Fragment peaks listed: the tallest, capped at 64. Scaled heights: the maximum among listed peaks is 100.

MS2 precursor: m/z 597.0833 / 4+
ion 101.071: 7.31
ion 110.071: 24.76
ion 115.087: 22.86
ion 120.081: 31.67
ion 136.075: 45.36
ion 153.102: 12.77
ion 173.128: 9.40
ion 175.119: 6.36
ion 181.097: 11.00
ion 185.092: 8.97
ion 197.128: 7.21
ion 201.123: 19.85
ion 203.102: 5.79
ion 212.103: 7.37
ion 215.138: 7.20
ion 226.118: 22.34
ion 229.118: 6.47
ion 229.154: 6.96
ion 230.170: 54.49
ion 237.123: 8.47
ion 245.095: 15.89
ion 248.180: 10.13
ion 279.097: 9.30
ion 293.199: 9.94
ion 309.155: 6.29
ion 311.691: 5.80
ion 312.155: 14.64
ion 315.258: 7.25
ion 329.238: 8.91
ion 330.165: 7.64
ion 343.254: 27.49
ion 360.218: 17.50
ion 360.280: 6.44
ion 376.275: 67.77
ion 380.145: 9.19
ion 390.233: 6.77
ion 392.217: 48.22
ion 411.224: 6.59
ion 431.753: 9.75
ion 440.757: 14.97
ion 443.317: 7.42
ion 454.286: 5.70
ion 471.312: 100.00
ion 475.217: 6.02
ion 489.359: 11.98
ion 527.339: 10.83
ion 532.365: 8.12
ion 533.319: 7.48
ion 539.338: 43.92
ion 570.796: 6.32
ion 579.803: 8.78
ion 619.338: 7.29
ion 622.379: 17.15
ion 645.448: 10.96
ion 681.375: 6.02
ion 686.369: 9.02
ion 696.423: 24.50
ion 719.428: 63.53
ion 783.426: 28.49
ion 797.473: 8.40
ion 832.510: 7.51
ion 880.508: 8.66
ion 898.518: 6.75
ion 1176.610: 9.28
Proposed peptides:
#1 (tmt)-LQPQTTYDITVLPM(ox)YK(tmt) - 0.99
Molecular formula: C104[13C]8H179N21[15N]2O31S
Monoisotopic mass: 2384.3067 Da
Precursor mass error: -1.1 ppm
Matched intensity: 72%
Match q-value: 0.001
Source protein: Collagen alpha-1(XII) chain (Col12a1, Q60847)
Residues: 1055-1070
Taxon: Mus musculus
Order not fixed by the main ion series: P3-Q4, Y7-D8, I9-L12
Peak annotations:
| m/z | ion |
|---|---|
| 471.31 | b2 |
| 376.28 | y1 |
| 719.43 | y4-CH4SO |
| 230.17 | cleaved tag |
| 392.22 | y4(2+) |
| 136.08 | immonium Y |
| 539.34 | y2 |
| 783.43 | y4 |
| 343.25 | b1 |
| 696.42 | b4 |
| 226.12 | internal-QP |
| 201.12 | internal-TV |
| 360.22 | y4-CH4SO(2+) |
| 622.38 | y3-CH4SO |
| 245.10 | internal-PM(ox) |
| 312.16 | internal-DIT-H2O |
| 173.13 | internal-TV-CO |
| 279.10 | internal-YD |
| 1176.61 | b8 |
| 380.15 | internal-TYD |
| 686.37 | y3 |
| 185.09 | internal-TT-H2O |
| 880.51 | b6-H2O |
| 797.47 | b5 |
| 330.17 | internal-DIT |
| 832.51 | y5-CH4SO |
| 443.32 | a2 |
| 101.07 | immonium Q |
| 315.26 | a1 |
| 197.13 | internal-IT-H2O |
| 215.14 | internal-IT |
| 898.52 | b6 |
| 229.12 | internal-DI |
| 203.10 | internal-TT |
| 454.29 | b2-NH3 |

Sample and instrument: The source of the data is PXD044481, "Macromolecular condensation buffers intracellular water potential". Sample origin: Mus musculus. Recorded for this sample: material: primary lung fibroblasts; tmt channels: control, hypoosmotic, hyperosmotic, low temperature, high temperature (duplicates) mixed in one run. The proteins had been digested by trypsin. The fragmentation method was HCD, and the measurements were made on Q Exactive.